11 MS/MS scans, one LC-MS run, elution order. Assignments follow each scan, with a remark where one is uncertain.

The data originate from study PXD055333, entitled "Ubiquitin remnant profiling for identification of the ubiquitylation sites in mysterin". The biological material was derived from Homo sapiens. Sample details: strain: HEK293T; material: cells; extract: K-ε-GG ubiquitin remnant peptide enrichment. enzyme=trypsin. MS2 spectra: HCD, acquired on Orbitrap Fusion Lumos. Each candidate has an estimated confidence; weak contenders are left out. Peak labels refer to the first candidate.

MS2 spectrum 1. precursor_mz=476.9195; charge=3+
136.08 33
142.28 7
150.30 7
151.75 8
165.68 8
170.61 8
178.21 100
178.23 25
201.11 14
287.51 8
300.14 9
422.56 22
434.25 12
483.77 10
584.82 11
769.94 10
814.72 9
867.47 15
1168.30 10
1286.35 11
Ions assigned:
867.47: y7
434.25: y7^2
483.77: y8^2
584.82: y10^2
422.56: y11^3
300.14: int(PMA)
136.08: imm(Y)
Putative IDs:
  YPMAVGLNK(+114.04)GHK	leaning, 75%
  YPMAVGLNKGHK(+114.04)	doubtful, 15%
These differ only in where the modification sits.

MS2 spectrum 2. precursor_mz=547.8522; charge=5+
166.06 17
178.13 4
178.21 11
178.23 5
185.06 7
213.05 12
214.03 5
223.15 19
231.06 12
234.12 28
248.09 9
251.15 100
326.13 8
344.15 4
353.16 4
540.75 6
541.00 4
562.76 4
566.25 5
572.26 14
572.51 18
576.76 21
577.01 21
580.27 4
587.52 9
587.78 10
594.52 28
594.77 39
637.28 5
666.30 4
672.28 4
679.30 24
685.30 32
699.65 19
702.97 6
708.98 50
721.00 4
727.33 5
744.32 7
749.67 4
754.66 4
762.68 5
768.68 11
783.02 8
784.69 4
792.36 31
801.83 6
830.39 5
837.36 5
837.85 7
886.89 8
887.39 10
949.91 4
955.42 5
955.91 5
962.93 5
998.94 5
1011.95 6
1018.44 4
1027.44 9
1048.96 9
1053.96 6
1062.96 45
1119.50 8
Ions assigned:
248.09: y2
251.15: b2
1011.95: b17^2
749.67: b19^3
768.68: b20^3
792.36: b21^3
231.06: y2-NH3
344.15: y3-NH3
955.91: y17-H2O^2
223.15: a2
353.16: int(HSGA)
672.28: int(PESKDD)
Putative IDs:
  LHPESKDDK(+114.04)HGSYEDAVHSGALND	tentative, 55%
  LHPESK(+114.04)DDKHGSYEDAVHSGALND	doubtful, 35%
These differ only in where the modification sits.

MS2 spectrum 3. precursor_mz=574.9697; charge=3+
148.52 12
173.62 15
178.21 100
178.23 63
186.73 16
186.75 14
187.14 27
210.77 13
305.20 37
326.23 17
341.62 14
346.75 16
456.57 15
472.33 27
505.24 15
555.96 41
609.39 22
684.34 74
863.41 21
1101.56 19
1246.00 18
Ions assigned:
472.33: y4
609.39: y5
305.20: y5^2
1101.56: y9
684.34: y11^2
Putative IDs:
  K(+114.04)IHEEFSEHALLR	fairly confident, 90%

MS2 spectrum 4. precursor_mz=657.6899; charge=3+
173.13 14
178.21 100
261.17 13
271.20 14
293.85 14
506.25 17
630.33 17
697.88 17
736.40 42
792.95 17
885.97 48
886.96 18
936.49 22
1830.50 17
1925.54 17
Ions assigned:
630.33: y10^2
736.40: y12^2
792.95: y13^2
885.97: y15^2
936.49: y16^2
173.13: a2
Putative IDs:
  VTDAIVLLDREQGGK(+114.04)DK	tentative, 60%
  VTDAIVLLDREQGGKDK(+114.04)	doubtful, 30%
These differ only in where the modification sits.

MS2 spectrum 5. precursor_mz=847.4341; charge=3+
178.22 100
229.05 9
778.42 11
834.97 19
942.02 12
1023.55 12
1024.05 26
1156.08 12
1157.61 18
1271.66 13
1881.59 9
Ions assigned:
1271.66: y10
778.42: y13^2
834.97: y14^2
942.02: y16^2
1023.55: y17^2
1024.05: y17^2 iso1
Putative IDs:
  ETTYYDVLGVKPNATQEELK(+114.04)K	tentative, 45%
  ETTYYDVLGVK(+114.04)PNATQEELKK	doubtful, 35%
  ETTYYDVLGVKPNATQEELKK(+114.04)	doubtful, 10%
These differ only in where the modification sits.

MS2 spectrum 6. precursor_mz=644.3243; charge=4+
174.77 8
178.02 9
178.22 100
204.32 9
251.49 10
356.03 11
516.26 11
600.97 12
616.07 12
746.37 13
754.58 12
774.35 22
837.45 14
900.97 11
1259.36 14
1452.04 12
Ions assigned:
746.37: y6
900.97: y14^2
600.97: y14^3
516.26: b4
774.35: b6
Putative IDs:
  VREMEEEAEK(+114.04)LKELQNEVEK	doubtful, 30%
  VREMEEEAEKLK(+114.04)ELQNEVEK	doubtful, 30%
These differ only in where the modification sits.

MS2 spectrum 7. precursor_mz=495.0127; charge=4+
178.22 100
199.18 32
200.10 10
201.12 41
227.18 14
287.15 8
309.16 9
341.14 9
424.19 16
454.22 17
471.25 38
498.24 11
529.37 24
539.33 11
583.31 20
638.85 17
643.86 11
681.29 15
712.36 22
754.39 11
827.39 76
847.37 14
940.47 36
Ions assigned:
583.31: y5
712.36: y6
827.39: y7
940.47: y8
471.25: b3
454.22: b3-NH3
201.12: a2
199.18: int(IL-CO)
227.18: int(IL)
341.14: int(PEN)
Putative IDs:
  DLK(+114.04)PENILLDEEGHIK	fairly confident, 90%

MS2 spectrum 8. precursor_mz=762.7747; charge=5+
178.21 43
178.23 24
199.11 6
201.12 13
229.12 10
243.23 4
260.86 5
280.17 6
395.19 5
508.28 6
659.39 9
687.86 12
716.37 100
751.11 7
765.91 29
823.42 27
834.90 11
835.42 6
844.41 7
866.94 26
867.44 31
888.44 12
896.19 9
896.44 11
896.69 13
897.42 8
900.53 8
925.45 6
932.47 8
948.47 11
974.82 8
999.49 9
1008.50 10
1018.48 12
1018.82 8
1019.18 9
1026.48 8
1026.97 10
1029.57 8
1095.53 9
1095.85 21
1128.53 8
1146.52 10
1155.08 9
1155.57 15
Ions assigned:
659.39: y4
900.53: y6
1029.57: y7
687.86: y10^2
716.37: y11^2
765.91: y12^2
823.42: y13^2
866.94: y14^2
948.47: y15^2
1095.53: y27^3
229.12: b2
508.28: b5-H2O
201.12: a2
199.11: int(PT)
867.44: y14^2 iso1
1095.85: y27^3 iso1
Putative IDs:
  IDPTVTMMQVEEKPDVTYSDVGGC(+57.02)KEQIEK(+114.04)LR	fairly confident, 90%

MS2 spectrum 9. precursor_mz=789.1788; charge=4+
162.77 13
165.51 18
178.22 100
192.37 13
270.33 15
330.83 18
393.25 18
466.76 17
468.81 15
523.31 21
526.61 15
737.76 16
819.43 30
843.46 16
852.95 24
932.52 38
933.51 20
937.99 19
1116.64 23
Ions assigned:
393.25: y3
852.95: y15^2
937.99: y17^2
819.43: b8
932.52: b9
466.76: b9^2
523.31: b10^2
1116.64: b11
Putative IDs:
  LIHEPSAALLAYGIGQDSPTGK(+114.04)SNILVFK	fairly confident, 90%

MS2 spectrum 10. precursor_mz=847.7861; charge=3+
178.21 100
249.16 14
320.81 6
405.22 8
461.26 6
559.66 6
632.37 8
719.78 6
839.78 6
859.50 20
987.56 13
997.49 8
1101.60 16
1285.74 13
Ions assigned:
632.37: y6
859.50: y9
987.56: y10
1101.60: y11
1285.74: y13
405.22: b3
997.49: b17-NH3^2
249.16: a2
Putative IDs:
  LYQVEYAFK(+114.04)AINQGGLTSVAVR	fairly confident, 90%

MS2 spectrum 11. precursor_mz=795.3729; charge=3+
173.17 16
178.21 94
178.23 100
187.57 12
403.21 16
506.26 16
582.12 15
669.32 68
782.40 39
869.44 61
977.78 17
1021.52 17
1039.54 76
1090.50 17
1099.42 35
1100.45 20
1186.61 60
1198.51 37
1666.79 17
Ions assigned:
506.26: y4
669.32: y5
782.40: y6
869.44: y7
1039.54: y9
1186.61: y10
1099.42: b10
1198.51: b11
1021.52: y9-H2O
Putative IDs:
  ANPDPNC(+57.02)C(+57.02)LGVFGLSLYTTER	fairly confident, 90%